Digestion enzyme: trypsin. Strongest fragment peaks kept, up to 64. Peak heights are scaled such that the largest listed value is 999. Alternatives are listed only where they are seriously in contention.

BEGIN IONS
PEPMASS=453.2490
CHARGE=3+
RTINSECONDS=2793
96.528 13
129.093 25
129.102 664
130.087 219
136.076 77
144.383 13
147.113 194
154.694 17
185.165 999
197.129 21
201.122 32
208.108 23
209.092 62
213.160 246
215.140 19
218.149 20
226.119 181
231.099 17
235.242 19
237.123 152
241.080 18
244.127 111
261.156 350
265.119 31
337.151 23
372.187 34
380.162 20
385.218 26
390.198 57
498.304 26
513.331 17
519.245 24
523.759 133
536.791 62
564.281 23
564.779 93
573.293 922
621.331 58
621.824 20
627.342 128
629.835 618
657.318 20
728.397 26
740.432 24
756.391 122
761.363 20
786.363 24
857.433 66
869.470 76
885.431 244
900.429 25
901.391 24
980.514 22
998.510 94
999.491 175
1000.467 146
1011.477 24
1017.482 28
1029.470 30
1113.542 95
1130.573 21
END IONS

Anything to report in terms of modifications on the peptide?
Nope.

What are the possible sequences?
VLVERLEEENK [confident]

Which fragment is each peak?
185.165: a2 | 573.293: y9 2+ | 129.102: y1-H2O | 629.835: y10 2+ | 261.156: y2 | 213.160: b2 | 130.087: y1-NH3 | 147.113: y1 | 523.759: y8 2+ | 244.127: y2-NH3 | 564.779: y9-NH3 2+ | 390.198: y3 | 372.187: y3-H2O | 498.304: int LVER | 385.218: int VER | 519.245: y4 | 761.363: y6

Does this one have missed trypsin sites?
The peptide has 1, after R5.